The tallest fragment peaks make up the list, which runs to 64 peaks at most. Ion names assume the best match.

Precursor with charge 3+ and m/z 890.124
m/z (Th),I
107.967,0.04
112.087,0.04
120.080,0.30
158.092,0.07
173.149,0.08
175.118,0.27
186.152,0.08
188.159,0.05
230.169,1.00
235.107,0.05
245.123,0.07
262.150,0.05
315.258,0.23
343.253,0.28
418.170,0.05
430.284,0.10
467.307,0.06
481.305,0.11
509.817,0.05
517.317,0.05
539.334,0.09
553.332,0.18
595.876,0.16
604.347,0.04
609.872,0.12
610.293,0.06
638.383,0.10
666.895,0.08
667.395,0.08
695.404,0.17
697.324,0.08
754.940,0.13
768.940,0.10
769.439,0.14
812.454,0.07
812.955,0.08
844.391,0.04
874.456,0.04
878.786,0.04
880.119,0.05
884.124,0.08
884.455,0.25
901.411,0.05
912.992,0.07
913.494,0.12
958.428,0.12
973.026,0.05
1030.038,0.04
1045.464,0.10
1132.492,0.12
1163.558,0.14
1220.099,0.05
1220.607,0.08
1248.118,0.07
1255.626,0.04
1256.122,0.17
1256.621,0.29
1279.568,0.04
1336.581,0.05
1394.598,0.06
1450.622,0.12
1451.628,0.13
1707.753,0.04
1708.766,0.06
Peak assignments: 175.118 [y1], 262.150 [y2], 610.293 [y6], 697.324 [y7], 844.391 [y8], 901.411 [y9], 958.428 [y10], 1045.464 [y11], 1132.492 [y12], 1279.568 [y13], 1336.581 [y14], 1450.622 [y16], 1707.753 [y19], 1163.558 [y23++], 343.253 [b1], 430.284 [b2], 517.317 [b3], 604.347 [b4], 481.305 [b5++], 509.817 [b6++], 553.332 [b7++], 609.872 [b8++], 638.383 [b9++], 666.895 [b10++], 695.404 [b11++], 768.940 [b12++], 812.454 [b13++], 912.992 [b16++], 1030.038 [b18++], 158.092 [y1-NH3], 245.123 [y2-NH3], 315.258 [a1], 884.124 [prec-H2O+++], 884.455 [prec-NH3+++], 235.107 [int FS], 112.087 [Imm-R-NH3], 120.080 [Imm-F], 230.169 [whole tag], 667.395 [b10++ iso1], 769.439 [b12++ iso1], 812.955 [b13++ iso1], 913.494 [b16++ iso1], 1451.628 [y16 iso1], 1708.766 [y19 iso1]
Match: [TMT6plex]-ISSSK[TMT6plex]GSLGGGFSSGGFSGGSFSR
Confidence: 0.99
Modified residues: a TMT 6/10/11-plex tag on the N-terminus and a TMT 6/10/11-plex tag on K5
Bond coverage: 20 of 23
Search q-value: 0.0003
Protein: Keratin, type I cytoskeletal 10 (KRT10, P13645)
Protein positions: 36-59
Observed mass: 2667.350 Da

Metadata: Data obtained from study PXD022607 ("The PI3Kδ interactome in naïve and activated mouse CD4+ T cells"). Species: Mus musculus. Recorded for this sample: material: CD4+ T cell blasts; extract: streptavidin affinity purification; mixed: p110δ-AviTag vs control pull-down, unstimulated vs TCR-stimulated. Digest: trypsin. Fragmentation by HCD; spectra measured on Q Exactive Plus.